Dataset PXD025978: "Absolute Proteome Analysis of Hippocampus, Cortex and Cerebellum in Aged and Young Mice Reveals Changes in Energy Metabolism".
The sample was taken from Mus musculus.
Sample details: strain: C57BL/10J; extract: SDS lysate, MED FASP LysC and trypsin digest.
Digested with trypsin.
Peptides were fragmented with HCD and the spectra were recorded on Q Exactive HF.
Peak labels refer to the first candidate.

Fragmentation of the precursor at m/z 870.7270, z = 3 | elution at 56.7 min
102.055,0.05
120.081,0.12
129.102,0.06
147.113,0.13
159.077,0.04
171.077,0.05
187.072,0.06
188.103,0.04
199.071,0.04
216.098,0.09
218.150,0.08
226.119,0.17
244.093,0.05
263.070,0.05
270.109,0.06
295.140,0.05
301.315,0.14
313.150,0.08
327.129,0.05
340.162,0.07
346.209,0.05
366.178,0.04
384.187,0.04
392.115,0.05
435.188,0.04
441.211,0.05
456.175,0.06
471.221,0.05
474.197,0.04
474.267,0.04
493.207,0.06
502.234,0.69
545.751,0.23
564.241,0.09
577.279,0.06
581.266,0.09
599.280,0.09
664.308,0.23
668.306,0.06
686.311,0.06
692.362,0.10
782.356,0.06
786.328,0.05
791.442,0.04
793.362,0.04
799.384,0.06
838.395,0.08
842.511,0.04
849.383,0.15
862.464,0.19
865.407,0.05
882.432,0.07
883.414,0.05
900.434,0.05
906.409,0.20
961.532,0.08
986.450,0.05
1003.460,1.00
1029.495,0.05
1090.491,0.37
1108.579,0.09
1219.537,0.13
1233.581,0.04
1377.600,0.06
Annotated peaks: y1 +K (147.11); y2 +A (218.15); y3 +Q (346.21); y4 +Q (474.27); y5 +C (577.28); y6 +S (664.31); y8 +GQ (849.38); y9 +G (906.41); y10 +P (1003.46); y10^2 (502.23); y11 +S (1090.49); y11^2 (545.75); y12 +E (1219.54); y14 +GT (1377.60); b2 +QS (216.10); b3 +P (313.15); b4 +Q (441.21); b6 +SA (599.28); b7 +S (686.31); b9 +LT (900.43); b12 +FGE (1233.58); y1-18 (129.10); b2-17 (199.07); b3-18 (295.14); b6-18 (581.27); b7-18 (668.31); b9-18 (882.43); b9-17 (883.41); b10-18 (1029.50); a2 (188.10); SA internal (159.08); GE internal (187.07); PQ internal (226.12); GEG internal (244.09); PGGQ internal (340.16); PQSA internal (384.19); TFGE internal (435.19); PQSAS internal (471.22); Imm-E (102.06); Imm-F (120.08)
Likeliest peptide: QSPQSASLTFGEGTESPGGQSCQQAK
Confidence in the match: secure, 99%
Close rivals: none found
Modified residues: none
Formula: C106H168N32O43S
Error: -2.8 ppm
Intensity explained: 76%
Backbone bonds with an ion: 18 of 25
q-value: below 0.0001
Taxon: Mus musculus
Observed mass: 2609.159 Da
Residues whose order the peaks leave open: Q1-S2, S5-A6, L8-T9, F10-E12, G13-T14, G19-Q20